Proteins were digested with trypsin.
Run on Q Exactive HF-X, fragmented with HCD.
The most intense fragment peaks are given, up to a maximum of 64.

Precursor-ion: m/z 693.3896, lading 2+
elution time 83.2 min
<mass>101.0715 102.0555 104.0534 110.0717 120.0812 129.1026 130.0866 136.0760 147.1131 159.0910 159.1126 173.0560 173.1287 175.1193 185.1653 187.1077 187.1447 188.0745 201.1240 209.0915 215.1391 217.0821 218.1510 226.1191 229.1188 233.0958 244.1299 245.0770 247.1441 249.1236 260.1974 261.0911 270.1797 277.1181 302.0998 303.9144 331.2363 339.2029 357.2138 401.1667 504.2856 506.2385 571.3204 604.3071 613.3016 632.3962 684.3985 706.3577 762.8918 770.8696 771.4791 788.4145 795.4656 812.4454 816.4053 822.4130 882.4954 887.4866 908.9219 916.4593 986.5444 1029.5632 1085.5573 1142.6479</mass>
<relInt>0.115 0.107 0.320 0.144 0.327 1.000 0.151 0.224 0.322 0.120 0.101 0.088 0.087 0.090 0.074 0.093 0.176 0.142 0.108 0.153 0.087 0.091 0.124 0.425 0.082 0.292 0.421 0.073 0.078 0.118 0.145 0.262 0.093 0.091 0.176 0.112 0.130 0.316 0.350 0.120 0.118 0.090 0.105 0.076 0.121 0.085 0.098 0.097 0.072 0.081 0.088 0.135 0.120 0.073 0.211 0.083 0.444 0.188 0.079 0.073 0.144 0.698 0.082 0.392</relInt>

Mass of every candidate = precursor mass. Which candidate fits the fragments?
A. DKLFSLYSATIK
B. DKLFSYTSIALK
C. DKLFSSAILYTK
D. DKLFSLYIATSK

Candidate B: DKLFSYTSIALK.

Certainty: confident
Interpreted peaks:
120.0812  immonium F
129.1026  y(1)-18
130.0866  y(1)-17
136.0760  immonium Y
147.1131  y(1)
173.1287  int. SI-28
201.1240  int. SI
226.1191  b(2)-18
244.1299  b(2)
260.1974  y(2)
331.2363  y(3)
339.2029  b(3)-18
357.2138  b(3)
504.2856  b(4)
632.3962  y(6)
795.4656  y(7)
882.4954  y(8)
1029.5632  y(9)
1142.6479  y(10)